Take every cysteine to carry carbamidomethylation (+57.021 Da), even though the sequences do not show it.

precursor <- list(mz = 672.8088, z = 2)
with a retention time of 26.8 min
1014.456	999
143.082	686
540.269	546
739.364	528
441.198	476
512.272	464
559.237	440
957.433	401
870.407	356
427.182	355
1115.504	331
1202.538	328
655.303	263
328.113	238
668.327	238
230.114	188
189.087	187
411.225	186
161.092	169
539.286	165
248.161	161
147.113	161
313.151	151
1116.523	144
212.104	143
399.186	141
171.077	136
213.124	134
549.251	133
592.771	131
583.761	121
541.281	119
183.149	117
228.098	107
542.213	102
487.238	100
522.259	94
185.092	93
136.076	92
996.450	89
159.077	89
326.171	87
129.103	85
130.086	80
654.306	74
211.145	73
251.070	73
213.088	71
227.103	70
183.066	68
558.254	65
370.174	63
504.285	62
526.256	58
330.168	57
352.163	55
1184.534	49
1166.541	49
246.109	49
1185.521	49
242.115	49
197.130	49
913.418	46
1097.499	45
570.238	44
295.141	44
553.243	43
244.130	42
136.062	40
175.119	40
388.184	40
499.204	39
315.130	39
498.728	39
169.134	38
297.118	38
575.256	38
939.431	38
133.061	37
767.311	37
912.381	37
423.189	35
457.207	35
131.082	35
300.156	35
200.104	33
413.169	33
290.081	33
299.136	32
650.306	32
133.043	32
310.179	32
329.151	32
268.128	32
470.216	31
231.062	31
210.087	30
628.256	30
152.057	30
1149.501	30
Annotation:
mz,ion
129.10,y(1)-18
130.09,y(1)-17
131.08,int AS-28
136.08,imm. Y
143.08,b(2)
147.11,y(1)
159.08,int AS
161.09,int ST-28
171.08,int ST-18
189.09,int ST
212.10,b(3)-18
228.10,int STG-18
230.11,b(3)
246.11,int STG
248.16,y(2)
313.15,b(4)-18
370.17,b(5)-18
388.18,b(5)
411.23,y(3)
457.21,b(6)-18
470.22,y(8)-18(2+)
498.73,y(9)-18(2+)
522.26,y(4)-17
539.29,y(4)
549.25,y(10)-18(2+)
558.25,y(10)(2+)
592.77,y(11)-18(2+)
668.33,y(5)
739.36,y(6)
870.41,y(7)
939.43,y(8)-18
957.43,y(8)
996.45,y(9)-18
1014.46,y(9)
1097.50,y(10)-18
1115.50,y(10)
1184.53,y(11)-18
1185.52,y(11)-17
1202.54,y(11)
Candidate sequences: {"AASTGSMAEQYTK": "confident"}
PTMs: none
Monoisotopic mass: 1343.6027 Da
Mass error: +0.2 ppm
Intensity explained: 54%
Backbone bonds with an ion: 11 of 12
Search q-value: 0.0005
Protein's organism: Aspergillus oryzae

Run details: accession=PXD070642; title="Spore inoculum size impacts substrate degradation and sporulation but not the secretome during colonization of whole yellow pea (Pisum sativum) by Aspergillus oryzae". Organisms in this study: Lathyrus oleraceus and Aspergillus oryzae RIB40. Proteolysis: trypsin. Which instrument? Orbitrap Exploris 480.